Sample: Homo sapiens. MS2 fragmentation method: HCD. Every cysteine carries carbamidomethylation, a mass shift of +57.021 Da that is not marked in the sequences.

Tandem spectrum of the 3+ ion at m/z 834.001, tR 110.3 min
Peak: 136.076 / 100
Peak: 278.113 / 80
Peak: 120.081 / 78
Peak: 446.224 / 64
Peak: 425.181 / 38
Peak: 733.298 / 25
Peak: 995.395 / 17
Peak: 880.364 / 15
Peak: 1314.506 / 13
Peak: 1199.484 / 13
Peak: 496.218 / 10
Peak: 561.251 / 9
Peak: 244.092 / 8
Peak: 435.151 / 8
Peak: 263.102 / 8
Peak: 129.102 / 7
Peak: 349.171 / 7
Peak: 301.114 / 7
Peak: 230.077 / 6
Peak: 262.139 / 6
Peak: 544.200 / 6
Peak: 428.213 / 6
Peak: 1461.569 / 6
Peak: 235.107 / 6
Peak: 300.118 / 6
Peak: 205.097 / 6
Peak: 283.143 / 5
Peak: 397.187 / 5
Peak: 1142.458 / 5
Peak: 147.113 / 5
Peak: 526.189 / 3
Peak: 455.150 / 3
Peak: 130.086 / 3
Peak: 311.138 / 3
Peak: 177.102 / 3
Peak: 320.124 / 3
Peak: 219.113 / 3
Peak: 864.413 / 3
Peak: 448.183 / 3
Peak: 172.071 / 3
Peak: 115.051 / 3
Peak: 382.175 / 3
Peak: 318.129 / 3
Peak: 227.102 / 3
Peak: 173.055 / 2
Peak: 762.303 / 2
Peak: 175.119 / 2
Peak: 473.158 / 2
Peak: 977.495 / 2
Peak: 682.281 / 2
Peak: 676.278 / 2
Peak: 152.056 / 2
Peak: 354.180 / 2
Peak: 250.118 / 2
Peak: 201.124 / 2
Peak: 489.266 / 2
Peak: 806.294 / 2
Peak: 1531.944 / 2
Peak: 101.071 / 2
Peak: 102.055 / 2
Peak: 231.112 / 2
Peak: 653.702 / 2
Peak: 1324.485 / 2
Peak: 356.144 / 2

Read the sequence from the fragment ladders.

The precursor, m/z 834.001 with charge state 3+, has neutral mass 2498.981 Da.

y ladder, starting at 19.018 for water plus a proton, read from the C-terminus:
y1 147.113: +128.095 = K
y2 262.139: +115.026 = D
y3 349.171: +87.032 = S
y4 446.224: +97.053 = P
y5 561.251: +115.027 = D
y6 676.278: +115.027 = D
y7 733.298: +57.020 = G
y8 880.364: +147.066 = F
y9 995.395: +115.031 = D
y10 1142.458: +147.063 = F
y11 1199.484: +57.026 = G
y12 1314.506: +115.022 = D
y13 1461.569: +147.063 = F
Gap between the last y ion and the whole peptide (MH+): 1038.42 = an unassigned stretch

b ions, from the N-terminus, starting at a proton (1.007):
b? 115.051: +114.044 = possibly N, or G + G
b? 278.113: +163.062 = Y
b? 425.181: +147.068 = F
b? 496.218: +71.037 = A

Across the two ladders, b 496.218 to the complement of y 1461.569: 543.21 = an unassigned stretch

The steps fix {114.044}YFA{543.21}FDGFDFGDDPSDK, where a mass stands for residues that they leave open.

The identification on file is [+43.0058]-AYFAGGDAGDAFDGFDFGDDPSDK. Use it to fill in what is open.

114.044: [+43.0058]-A, 114.043 by calculation
543.21: GGDAGDA, 543.193 by calculation
Its calculated mass is 2498.977 Da, and the precursor gives 2498.981.

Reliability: 0.99
Peak assignments: 115.051 -> b1, 120.081 -> imm F, 129.102 -> y1-18, 130.086 -> y1-17, 136.076 -> imm Y, 147.113 -> y1, 173.055 -> int(GD), 177.102 -> int(GF-28), 205.097 -> int(GF), 219.113 -> int(FA), 230.077 -> int(GGD), 235.107 -> int(FD-28), 244.092 -> int(GDA), 250.118 -> a2, 262.139 -> y2, 263.102 -> int(FD), 278.113 -> b2, 283.143 -> int(YF-28), 300.118 -> int(DPS), 301.114 -> int(AGGD), 311.138 -> int(YF), 320.124 -> int(FDG), 349.171 -> y3, 382.175 -> int(YFA), 397.187 -> a3, 425.181 -> b3, 428.213 -> y4-18, 435.151 -> int(DGFD), 446.224 -> y4, 496.218 -> b4, 561.251 -> y5, 676.278 -> y6, 733.298 -> y7, 880.364 -> y8, 995.395 -> y9, 1142.458 -> y10, 1199.484 -> y11, 1314.506 -> y12, 1461.569 -> y13